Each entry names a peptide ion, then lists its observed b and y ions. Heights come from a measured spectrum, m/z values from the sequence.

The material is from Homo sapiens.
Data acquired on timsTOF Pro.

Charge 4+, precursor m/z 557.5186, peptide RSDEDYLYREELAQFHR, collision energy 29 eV
359.167 46 b3
459.246 42 y3
488.210 63 b4
587.305 63 y4
603.237 30 b5
658.342 89 y5
664.299 36 b10²⁺
728.821 100 b11²⁺
731.383 76 y11²⁺
766.300 49 b6
785.363 61 b12²⁺
812.915 29 y12²⁺
820.881 60 b13²⁺
879.384 20 b7
884.910 48 b14²⁺
900.469 11 y7
1029.511 44 y8

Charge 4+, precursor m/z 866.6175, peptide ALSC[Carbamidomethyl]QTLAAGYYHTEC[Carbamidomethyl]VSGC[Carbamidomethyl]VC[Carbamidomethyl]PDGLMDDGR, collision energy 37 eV
488.214 64 y9²⁺
568.229 68 y10²⁺
593.235 42 y5
661.297 41 b6
763.340 54 y7
774.381 30 b7
845.419 26 b8
878.367 100 y8
916.456 5 b9
975.420 89 y9
1115.472 57 b20²⁺
1135.451 61 y10
1136.541 32 b11
1299.604 16 b12
1379.572 51 b25²⁺

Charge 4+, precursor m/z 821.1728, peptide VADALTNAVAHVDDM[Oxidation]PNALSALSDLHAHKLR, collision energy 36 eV
357.177 48 b4
553.357 58 y4
571.309 23 b6
624.394 57 y5
674.378 62 y12²⁺
685.352 32 b7
756.389 41 b8
871.987 64 y16²⁺
874.537 52 y7
945.504 75 y17²⁺
1076.596 100 y9
1178.595 58 y21²⁺
1189.680 61 y10
1214.114 79 y22²⁺
1347.749 41 y12

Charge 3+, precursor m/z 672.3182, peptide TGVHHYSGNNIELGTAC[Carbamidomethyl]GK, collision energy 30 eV
364.165 18 y3
435.202 36 y4
477.215 10 b9²⁺
532.263 24 b5
534.236 100 b10²⁺
536.250 1 y5
588.788 21 y11²⁺
590.778 28 b11²⁺
593.271 44 y6
655.300 16 b12²⁺
695.326 24 b6
706.355 19 y7
711.842 9 b13²⁺
740.352 9 b14²⁺
782.358 15 b7
790.876 20 b15²⁺
810.875 14 y15²⁺
835.398 68 y8
839.379 6 b8
879.405 18 y16²⁺
906.410 8 b17²⁺
948.482 14 y9
953.422 13 b9
1062.525 10 y10
1067.465 9 b10
1180.549 8 b11
1309.592 6 b12

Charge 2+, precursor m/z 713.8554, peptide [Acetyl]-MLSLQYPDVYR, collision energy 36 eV
437.251 92 y3
649.330 70 y5
812.394 100 y6
940.452 91 y7
1140.568 57 y9

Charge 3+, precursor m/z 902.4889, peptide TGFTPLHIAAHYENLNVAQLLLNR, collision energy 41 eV
402.246 83 y3
407.193 50 b4
515.330 60 y4
573.806 56 b11²⁺
655.338 85 b12²⁺
754.388 50 b7
756.473 53 y6
776.881 53 b14²⁺
780.431 62 y13²⁺
827.510 100 y7
833.423 38 b15²⁺
890.444 69 b16²⁺
926.578 72 y8
939.979 80 b17²⁺
1039.526 35 b19²⁺
1040.621 19 y9
1096.068 92 b20²⁺
1150.137 56 y20²⁺
1153.705 89 y10
1267.748 65 y11

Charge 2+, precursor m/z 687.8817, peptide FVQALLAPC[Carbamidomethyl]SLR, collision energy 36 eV
375.203 93 b3
446.240 42 b4
559.324 66 b5
632.318 82 y5
672.408 67 b6
703.356 59 y6
816.440 100 y7
929.524 70 y8
1000.528 44 b9
1000.561 55 y9
1128.619 56 y10

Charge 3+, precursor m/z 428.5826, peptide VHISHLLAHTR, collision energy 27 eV
237.135 42 b2
413.226 42 y3
424.248 92 y7²⁺
467.764 36 y8²⁺
484.263 26 y4
597.347 100 y5
710.431 45 y6
847.490 54 y7